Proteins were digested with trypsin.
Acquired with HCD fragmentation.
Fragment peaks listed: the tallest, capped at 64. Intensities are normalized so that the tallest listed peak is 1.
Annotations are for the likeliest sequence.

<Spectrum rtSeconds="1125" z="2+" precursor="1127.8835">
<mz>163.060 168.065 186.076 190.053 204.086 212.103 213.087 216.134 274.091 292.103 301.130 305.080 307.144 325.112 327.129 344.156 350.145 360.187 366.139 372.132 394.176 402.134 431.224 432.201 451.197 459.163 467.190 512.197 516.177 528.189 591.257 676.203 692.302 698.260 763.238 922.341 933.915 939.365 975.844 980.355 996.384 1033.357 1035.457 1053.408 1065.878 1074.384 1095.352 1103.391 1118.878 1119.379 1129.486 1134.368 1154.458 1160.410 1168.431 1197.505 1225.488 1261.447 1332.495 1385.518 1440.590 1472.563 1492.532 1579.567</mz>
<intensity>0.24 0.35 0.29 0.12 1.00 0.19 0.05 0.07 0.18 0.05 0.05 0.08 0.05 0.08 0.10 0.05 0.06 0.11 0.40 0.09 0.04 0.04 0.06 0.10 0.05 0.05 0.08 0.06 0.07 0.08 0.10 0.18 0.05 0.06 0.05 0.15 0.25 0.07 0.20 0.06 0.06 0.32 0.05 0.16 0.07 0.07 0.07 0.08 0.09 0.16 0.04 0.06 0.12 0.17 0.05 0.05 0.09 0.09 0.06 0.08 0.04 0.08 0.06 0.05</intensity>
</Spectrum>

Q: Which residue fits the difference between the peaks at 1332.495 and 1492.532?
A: Spacing 160.037 -> cysteine (C) with carbamidomethylation, residue mass 160.031.

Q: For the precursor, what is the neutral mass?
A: 2253.752 Da, the result of (m/z minus 1.00728) times 2.

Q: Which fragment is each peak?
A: b1 at 190.053, b2 at 305.080, y2 at 307.144, int DPN at 327.129, int PNC(cam) at 372.132, y3 at 394.176, b3 at 402.134, int PNC(cam)S at 459.163, b4 at 516.177, b5 at 676.203, b6 at 763.238, y18^2+ at 975.844, y19^2+ at 1033.357, b9 at 1095.352, y10 at 1103.391, precursor-H2O^2+ at 1118.878, precursor-NH3^2+ at 1119.379, b10-H2O at 1134.368, y11 at 1160.410, y12 at 1261.447, y13 at 1332.495, y14 at 1492.532, y15 at 1579.567

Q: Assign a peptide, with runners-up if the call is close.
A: (ac)-M(ox)DPNC(cam)SC(cam)ATGGSC(cam)SC(cam)ASSC(cam)K
Probability: 0.99